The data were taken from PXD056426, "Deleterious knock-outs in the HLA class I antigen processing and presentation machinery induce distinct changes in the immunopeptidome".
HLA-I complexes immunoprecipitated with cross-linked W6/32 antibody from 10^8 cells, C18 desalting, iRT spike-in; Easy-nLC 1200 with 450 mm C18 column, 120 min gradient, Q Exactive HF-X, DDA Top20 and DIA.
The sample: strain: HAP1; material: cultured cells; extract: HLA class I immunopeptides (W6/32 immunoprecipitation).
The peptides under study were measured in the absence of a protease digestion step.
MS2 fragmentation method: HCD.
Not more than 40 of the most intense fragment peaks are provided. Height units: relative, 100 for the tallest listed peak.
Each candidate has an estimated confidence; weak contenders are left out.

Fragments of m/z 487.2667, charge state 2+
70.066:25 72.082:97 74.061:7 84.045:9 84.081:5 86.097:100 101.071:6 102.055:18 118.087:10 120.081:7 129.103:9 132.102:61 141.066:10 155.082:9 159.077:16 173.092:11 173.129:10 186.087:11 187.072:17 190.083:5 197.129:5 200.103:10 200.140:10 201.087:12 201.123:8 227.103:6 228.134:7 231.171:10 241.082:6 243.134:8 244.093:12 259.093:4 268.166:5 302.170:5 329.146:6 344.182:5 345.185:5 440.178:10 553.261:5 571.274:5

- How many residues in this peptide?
  Length: 9 residues.

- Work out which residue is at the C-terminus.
  Leucine or isoleucine, symbol L/I.

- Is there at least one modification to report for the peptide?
  No reportable modification.

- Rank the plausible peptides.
  EEAQLATVL (prob. 0.98)

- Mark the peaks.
  132.102 y1 | 231.171 y2 | 259.093 b2 | 571.274 b5 | 241.082 b2-H2O | 440.178 b4-H2O | 553.261 b5-H2O | 102.055 a1 | 155.082 AT-H2O internal | 173.092 AT internal | 173.129 TV-CO internal | 200.103 AQ internal | 201.087 EA internal | 201.123 TV internal | 329.146 EAQ internal | 72.082 imm V | 74.061 imm T | 84.045 imm E-H2O | 86.097 imm L/I | 101.071 imm Q

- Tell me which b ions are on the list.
  b2 and b5.